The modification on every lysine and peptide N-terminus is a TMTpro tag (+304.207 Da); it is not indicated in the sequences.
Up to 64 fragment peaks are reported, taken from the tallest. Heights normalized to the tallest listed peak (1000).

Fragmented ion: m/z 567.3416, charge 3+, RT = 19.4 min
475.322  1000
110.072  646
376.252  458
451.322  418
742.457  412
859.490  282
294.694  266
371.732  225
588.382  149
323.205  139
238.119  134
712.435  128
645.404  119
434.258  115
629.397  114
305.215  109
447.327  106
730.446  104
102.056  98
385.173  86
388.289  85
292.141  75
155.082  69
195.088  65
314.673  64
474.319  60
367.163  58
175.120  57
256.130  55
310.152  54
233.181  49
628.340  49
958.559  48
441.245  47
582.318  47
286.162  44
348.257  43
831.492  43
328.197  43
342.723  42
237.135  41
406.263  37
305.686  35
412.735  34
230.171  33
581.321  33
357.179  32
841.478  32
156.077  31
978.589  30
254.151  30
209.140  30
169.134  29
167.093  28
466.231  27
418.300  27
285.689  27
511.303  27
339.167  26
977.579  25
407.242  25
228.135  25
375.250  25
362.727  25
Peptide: AVPGTEVPGHK, near certain
Molecular formula: C64[13C]14H128N16[15N]4O21
Explained intensity: 79%
Bond coverage: 9 of 10
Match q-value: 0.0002
Neutral mass: 1699.003 Da
Peaks accounted for: 102.056 imm. E; 110.072 imm. H; 155.082 int PG; 167.093 int GH-CO; 195.088 int GH; 238.119 int PGT-H2O; 254.151 int VPG; 256.130 int PGT; 292.141 int PGH; 294.694 y2++; 305.215 cleaved tag; 323.205 y3++; 348.257 a1; 371.732 y4++; 376.252 b1; 385.173 int PGTE; 447.327 a2; 451.322 y1; 475.322 b2; 588.382 y2; 629.397 b4; 645.404 y3; 712.435 b5-H2O; 730.446 b5; 742.457 y4; 831.492 a6; 841.478 b6-H2O; 859.490 b6; 958.559 b7

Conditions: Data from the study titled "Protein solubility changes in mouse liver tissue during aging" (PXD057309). Species: Mus musculus. Sample details: run type: fraction series; material: liver; fraction: 40. Proteolysis: trypsin. Spectra were acquired by HCD fragmentation; the instrument was Orbitrap Exploris 480.